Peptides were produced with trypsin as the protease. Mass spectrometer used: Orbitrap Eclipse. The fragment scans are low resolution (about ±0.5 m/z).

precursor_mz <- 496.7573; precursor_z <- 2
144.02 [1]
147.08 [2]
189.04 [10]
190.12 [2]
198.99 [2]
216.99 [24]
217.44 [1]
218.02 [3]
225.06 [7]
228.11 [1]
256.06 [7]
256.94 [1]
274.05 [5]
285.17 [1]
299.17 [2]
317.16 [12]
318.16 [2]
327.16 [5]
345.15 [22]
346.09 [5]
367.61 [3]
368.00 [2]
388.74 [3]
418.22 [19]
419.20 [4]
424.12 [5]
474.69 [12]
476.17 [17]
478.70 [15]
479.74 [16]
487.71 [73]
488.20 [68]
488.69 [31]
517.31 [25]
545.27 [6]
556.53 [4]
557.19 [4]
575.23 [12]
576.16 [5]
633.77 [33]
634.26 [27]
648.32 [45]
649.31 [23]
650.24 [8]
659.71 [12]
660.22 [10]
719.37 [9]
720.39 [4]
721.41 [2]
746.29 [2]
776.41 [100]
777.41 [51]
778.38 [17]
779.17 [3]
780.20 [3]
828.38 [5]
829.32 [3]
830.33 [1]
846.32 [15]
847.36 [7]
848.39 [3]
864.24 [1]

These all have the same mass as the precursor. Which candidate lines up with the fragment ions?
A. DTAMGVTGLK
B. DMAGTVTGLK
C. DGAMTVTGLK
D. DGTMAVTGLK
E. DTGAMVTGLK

Answer: E
Matched ions (b and y): 11 for A, 9 for B, 7 for C, 9 for D and 14 for E.

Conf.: 0.99
Marked peaks: y8 = 776.41; prec-H2O(2+) = 487.71; y8+i = 777.41; y6 = 648.32; y5 = 517.31; b2 = 216.99; y6+i = 649.31; b4 = 345.15; y4 = 418.22; b5 = 476.17; b9 = 846.32; y3 = 317.16; b6 = 575.23; a2 = 189.04; y7 = 719.37; b3-H2O = 256.06; b9+i = 847.36; b6+i = 576.16; b3 = 274.05; b9-H2O = 828.38; b4-H2O = 327.16; y4+i = 419.20; b6-H2O = 557.19; y7+i = 720.39; y8(2+) = 388.74; b9-H2O+i = 829.32; y1 = 147.08; y3-H2O = 299.17; b2-H2O = 198.99